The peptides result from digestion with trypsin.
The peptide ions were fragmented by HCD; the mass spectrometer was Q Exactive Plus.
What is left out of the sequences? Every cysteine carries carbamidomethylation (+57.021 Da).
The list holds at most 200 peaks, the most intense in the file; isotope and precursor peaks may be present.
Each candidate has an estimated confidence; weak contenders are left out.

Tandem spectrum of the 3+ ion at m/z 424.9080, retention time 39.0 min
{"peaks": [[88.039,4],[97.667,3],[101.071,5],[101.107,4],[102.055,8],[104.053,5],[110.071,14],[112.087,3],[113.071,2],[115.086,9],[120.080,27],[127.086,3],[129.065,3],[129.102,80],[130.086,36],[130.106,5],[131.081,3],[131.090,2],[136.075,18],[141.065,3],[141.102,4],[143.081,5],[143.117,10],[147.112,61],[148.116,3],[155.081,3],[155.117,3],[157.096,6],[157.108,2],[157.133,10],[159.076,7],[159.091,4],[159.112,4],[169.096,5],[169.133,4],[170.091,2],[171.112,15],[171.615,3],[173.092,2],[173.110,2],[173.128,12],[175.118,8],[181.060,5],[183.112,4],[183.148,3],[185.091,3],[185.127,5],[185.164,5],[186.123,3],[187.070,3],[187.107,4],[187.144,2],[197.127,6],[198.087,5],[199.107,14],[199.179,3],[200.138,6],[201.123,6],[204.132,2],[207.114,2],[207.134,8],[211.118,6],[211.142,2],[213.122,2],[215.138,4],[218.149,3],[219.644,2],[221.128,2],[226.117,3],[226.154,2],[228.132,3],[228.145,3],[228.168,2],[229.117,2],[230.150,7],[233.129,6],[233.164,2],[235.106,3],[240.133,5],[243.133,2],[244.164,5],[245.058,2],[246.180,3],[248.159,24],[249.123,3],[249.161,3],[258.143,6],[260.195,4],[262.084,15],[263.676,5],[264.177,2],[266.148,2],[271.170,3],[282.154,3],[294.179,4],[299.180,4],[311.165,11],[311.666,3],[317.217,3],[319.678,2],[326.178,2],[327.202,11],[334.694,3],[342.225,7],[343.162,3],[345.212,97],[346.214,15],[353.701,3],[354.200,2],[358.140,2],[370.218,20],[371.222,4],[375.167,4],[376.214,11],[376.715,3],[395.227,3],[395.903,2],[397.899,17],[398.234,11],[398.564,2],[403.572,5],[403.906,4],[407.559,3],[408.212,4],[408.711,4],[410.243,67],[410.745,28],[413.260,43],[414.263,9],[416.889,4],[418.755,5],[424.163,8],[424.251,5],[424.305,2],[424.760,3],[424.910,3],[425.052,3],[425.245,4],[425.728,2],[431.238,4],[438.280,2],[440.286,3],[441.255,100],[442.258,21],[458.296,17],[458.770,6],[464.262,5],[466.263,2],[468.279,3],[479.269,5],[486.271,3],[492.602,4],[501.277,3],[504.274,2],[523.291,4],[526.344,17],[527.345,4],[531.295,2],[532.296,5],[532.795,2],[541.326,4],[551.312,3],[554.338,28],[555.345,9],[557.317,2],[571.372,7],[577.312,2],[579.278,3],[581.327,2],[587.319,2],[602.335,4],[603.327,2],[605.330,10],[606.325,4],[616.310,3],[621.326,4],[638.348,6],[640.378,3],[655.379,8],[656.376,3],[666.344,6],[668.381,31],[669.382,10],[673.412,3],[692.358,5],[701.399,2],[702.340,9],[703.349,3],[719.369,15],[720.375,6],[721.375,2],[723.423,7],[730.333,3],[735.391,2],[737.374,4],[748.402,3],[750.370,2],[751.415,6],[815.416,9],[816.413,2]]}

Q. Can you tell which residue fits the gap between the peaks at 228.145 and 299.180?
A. They sit 71.035 apart, and that matches alanine (A) (residue mass 71.037).

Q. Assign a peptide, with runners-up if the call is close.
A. ARAAALNM[+15.9949]IPTK (near certain, 99%)

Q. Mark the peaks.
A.
441.255 b5
345.212 y3
129.102 y1-18
147.112 y1
413.260 a5
130.086 y1-17
668.381 b7
554.338 b6
248.159 y2
442.258 b5 M+1
370.218 b4
458.296 y4
526.344 a6
346.214 y3 M+1
719.369 y6
171.112 int PT-28
262.084 int NM[+15.9949]
199.107 int PT
327.202 y3-18
669.382 b7 M+1
157.133 int AL-28
605.330 y5
702.340 y6-17
414.263 a5 M+1
115.086 int AA-28
555.345 b6 M+1
815.416 b8
655.379 y6-64
230.150 y2-18
342.225 a4
720.375 y6 M+1
751.415 b8-64
211.118 b2-17
200.138 int LN-28
143.081 int AA
130.106 y1-18 M+1
185.127 int AL
104.053 imm. M
403.572 precursor-64(3+)
403.906 precursor-64(3+) M+1
527.345 a6 M+1
375.167 int LNM[+15.9949]
299.180 b3
101.107 imm. K
408.711 b8(2+) M+1
523.291 y10(2+)
408.212 b8(2+)
371.222 b4 M+1
112.087 imm. R-17
249.161 y2 M+1
183.148 int IP-28
656.376 y6-64 M+1
703.349 y6-17 M+1
148.116 y1 M+1
228.132 int LN
228.145 b2
334.694 b7(2+)
440.286 y4-18
282.154 b3-17
211.142 int IP
721.375 y6 M+2
173.110 y3(2+)
326.178 b7-17(2+)
504.274 b10-18(2+)
816.413 b8 M+1
131.090 y1-17 M+1
221.128 b5(2+)
587.319 y5-18

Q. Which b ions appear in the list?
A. b2, b3, b4, b5, b6, b7 and b8.